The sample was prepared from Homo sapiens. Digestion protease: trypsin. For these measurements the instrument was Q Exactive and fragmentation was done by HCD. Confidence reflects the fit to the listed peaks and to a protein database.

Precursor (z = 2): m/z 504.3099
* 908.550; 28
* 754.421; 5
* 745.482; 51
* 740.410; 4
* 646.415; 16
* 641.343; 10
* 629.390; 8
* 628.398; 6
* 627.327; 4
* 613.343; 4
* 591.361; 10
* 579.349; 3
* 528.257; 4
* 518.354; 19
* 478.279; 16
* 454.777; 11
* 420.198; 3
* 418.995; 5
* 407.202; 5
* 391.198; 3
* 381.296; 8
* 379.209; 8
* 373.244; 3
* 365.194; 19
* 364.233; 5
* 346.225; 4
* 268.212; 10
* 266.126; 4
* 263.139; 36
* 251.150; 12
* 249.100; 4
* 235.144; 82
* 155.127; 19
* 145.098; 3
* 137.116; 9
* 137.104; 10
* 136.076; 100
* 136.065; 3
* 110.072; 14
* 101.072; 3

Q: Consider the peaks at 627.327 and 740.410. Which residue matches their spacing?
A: Delta = 113.083; match: leucine or isoleucine (L/I) (residue mass 113.084).

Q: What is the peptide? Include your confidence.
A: VYVQHLLK(+8.01)
Probability correct: 0.99
Close rivals: -

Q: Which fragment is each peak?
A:
136.076 → imm(Y)
235.144 → a2
745.482 → y6
263.139 → b2
908.550 → y7
365.194 → internal VQH
518.354 → y4
155.127 → y1
646.415 → y5
478.279 → internal VQHL
110.072 → imm(H)
251.150 → internal HL
454.777 → y7^2+
268.212 → y2
137.116 → y1-18
381.296 → y3
379.209 → internal QHL
629.390 → y5-17
364.233 → internal HLL
740.410 → b6
528.257 → internal YVQH
266.126 → internal QH
627.327 → b5
391.198 → internal YVQ
373.244 → y6^2+
101.072 → imm(Q)

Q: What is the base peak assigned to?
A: At m/z 136.076 the ion is imm(Y), which denotes the immonium ion of tyrosine.